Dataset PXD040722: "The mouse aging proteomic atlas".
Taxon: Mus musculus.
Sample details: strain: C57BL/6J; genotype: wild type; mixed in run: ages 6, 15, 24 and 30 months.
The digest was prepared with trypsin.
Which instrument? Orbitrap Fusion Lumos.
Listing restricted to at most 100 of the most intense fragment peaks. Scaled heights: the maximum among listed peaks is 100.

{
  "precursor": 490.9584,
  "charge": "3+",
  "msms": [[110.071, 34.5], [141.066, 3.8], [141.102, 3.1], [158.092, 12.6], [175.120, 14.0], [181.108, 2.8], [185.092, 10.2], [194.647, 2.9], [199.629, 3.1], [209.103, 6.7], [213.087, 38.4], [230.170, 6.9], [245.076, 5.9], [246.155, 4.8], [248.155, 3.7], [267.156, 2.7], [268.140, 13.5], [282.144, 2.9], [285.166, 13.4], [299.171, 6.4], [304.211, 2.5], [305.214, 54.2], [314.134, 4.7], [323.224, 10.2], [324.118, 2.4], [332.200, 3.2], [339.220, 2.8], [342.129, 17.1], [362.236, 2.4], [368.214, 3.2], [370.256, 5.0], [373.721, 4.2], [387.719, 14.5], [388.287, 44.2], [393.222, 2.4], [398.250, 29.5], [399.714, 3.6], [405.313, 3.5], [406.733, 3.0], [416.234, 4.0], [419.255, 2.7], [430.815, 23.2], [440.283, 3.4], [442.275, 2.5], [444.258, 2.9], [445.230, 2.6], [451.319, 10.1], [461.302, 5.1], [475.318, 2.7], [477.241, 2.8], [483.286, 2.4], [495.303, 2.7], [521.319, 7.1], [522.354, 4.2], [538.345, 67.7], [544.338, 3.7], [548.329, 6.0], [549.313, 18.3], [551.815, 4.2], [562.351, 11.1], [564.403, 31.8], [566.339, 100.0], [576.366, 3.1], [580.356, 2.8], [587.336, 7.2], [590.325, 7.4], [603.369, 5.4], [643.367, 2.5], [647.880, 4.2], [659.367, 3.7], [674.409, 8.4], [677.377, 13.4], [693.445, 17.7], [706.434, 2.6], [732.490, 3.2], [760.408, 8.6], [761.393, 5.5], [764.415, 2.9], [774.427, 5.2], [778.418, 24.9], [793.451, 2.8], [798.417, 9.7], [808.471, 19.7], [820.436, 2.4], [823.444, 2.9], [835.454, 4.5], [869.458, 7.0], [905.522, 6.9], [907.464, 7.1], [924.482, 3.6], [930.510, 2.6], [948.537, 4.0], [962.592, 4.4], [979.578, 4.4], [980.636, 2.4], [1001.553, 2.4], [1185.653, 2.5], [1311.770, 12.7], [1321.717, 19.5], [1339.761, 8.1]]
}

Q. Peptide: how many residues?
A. 10 residues.

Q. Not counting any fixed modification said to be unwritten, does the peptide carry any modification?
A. Yes, report a TMTpro tag on K9.

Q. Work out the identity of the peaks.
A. 564.40 = y2, 693.45 = y3, 808.47 = y4, 905.52 = y5, 285.17 = b2, 398.25 = b3, 199.63 = b3(2+), 495.30 = b4, 248.16 = b4(2+), 566.34 = b5, 332.20 = b6(2+), 778.42 = b7, 907.46 = b8, 1339.76 = b9, 444.26 = y5-H2O(2+), 267.16 = b2-H2O, 268.14 = b2-NH3, 548.33 = b5-H2O, 549.31 = b5-NH3, 760.41 = b7-H2O, 761.39 = b7-NH3, 445.23 = b8-H2O(2+), 370.26 = a3, 538.35 = a5, 1311.77 = a9, 324.12 = PDE-H2O internal, 342.13 = PDE internal, 659.37 = DEK(tmtpro)-H2O internal, 677.38 = DEK(tmtpro) internal, 774.43 = PDEK(tmtpro) internal, 305.21 = tag ion

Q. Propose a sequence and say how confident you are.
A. QRLPAPDEK(tmtpro)I (secure)

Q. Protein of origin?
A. Glycogen phosphorylase, muscle form (Pygm, Q9WUB3), residues 833 to 842 (other genes whose proteins hold it: 1).